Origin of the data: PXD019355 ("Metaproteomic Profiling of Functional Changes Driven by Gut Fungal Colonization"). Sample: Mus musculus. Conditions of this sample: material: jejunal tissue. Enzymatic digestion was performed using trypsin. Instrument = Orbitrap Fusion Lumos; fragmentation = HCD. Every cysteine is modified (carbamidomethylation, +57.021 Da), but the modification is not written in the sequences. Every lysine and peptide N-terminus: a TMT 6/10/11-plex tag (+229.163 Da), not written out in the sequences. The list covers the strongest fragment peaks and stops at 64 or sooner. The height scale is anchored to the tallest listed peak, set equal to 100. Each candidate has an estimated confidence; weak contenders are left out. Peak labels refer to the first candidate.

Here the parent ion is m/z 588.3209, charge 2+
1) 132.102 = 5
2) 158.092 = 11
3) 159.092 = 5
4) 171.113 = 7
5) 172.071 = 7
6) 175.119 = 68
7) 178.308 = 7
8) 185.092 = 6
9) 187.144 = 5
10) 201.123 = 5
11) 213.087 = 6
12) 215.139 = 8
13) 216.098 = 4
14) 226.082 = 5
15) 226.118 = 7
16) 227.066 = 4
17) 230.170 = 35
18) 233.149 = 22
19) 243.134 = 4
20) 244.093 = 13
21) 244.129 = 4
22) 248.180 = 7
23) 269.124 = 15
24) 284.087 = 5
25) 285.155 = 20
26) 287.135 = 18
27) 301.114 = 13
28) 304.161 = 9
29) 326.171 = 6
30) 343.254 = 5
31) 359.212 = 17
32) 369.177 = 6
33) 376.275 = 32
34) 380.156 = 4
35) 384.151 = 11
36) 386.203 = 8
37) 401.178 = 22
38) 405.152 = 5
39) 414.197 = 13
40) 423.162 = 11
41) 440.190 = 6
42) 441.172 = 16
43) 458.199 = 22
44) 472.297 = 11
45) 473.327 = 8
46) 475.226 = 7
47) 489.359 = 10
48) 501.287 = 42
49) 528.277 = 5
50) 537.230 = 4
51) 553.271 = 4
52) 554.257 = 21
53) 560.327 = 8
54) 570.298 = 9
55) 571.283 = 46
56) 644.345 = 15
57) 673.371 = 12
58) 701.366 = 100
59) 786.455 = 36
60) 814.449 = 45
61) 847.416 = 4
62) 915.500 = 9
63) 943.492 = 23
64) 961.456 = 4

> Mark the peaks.
y1 +L (132.102), y2 +T (233.149), b1 +E (359.212), b2 +I (472.297), b4 +DG (644.345), b5 +G (701.366), b6 +L (814.449), b7 +E (943.492), y2-18 (215.139), a5 (673.371), a6 (786.455), a7 (915.500), cleaved tag (230.170)

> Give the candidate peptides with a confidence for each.
EIDGGLETL - near certain